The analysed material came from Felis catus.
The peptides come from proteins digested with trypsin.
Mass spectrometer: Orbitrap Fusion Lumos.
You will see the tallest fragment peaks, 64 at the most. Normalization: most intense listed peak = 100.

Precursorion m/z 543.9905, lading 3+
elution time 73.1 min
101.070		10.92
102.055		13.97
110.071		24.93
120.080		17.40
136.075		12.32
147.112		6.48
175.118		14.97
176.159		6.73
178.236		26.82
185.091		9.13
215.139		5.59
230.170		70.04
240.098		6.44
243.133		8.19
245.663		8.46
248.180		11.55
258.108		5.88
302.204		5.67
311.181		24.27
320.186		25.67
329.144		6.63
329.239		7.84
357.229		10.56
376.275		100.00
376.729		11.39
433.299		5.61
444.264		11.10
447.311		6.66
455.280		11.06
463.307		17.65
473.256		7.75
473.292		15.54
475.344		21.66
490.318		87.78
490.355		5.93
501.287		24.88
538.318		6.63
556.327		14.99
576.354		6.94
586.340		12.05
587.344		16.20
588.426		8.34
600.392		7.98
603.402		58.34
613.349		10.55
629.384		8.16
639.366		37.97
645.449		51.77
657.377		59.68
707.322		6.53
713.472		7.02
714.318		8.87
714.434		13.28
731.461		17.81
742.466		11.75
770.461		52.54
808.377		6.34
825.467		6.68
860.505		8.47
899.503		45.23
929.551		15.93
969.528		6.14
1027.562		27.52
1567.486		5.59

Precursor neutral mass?
The m/z less the proton mass (1.00728), all multiplied by 3, is 1628.950 Da.

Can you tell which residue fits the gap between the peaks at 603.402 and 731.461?
It works out to 128.059, which fits glutamine (Q) (residue mass 128.059).

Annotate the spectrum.
376.275  y1 +K[+229.1629]
490.318  y2 +N
245.663  y2(2+)
603.402  y3 +L
302.204  y3(2+)
731.461  y4 +Q
860.505  y5 +E
455.280  b2 +[+229.1629]-PQ
556.327  b3 +T
657.377  b4 +T
770.461  b5 +L
899.503  b6 +E
1027.562  b7 +Q
473.292  y2-NH3
714.434  y4-NH3
639.366  b4-H2O
629.384  a4
742.466  a5
538.318  prec-NH3(3+)
215.139  internal TL
240.098  internal EQ-H2O
243.133  internal LE
258.108  internal EQ
101.070  Q immonium
102.055  E immonium
230.170  cleaved tag

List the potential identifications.
1) [+229.1629]-PQTTLEQLNK[+229.1629] (confident)

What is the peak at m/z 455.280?
The annotation at m/z 455.280 is b2, which stands for the first 2 residues (PQ), charge 1+.